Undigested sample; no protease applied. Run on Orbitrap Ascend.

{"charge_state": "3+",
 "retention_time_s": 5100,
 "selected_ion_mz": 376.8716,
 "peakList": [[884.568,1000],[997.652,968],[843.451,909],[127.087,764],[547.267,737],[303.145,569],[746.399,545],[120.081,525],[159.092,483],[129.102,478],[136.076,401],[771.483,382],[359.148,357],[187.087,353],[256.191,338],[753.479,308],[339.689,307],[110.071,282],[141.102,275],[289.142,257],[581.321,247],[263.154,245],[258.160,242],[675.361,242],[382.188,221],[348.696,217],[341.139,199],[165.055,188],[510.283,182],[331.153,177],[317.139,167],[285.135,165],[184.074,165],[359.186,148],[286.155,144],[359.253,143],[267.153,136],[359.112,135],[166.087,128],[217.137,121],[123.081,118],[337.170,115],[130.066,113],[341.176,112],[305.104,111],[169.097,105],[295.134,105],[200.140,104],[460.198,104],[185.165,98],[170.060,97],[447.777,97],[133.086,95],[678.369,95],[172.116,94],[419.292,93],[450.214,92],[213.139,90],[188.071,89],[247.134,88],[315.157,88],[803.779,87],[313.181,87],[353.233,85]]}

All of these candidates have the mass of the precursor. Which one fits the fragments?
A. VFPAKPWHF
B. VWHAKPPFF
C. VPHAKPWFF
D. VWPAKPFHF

VWPAKPFHF, choice D. Ion types: b and y; matched: 2 for A, 3 for B, 1 for C and 8 for D.

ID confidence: 99%
Matched peaks: 843.451: y7, 547.267: y4, 303.145: y2, 746.399: y6, 120.081: imm(F), 159.092: imm(W), 110.071: imm(H), 258.160: a2, 675.361: y5, 382.188: int PFH, 510.283: int KPFH, 285.135: y2-H2O, 286.155: b2, 166.087: y1, 678.369: int PAKPFH, 450.214: y3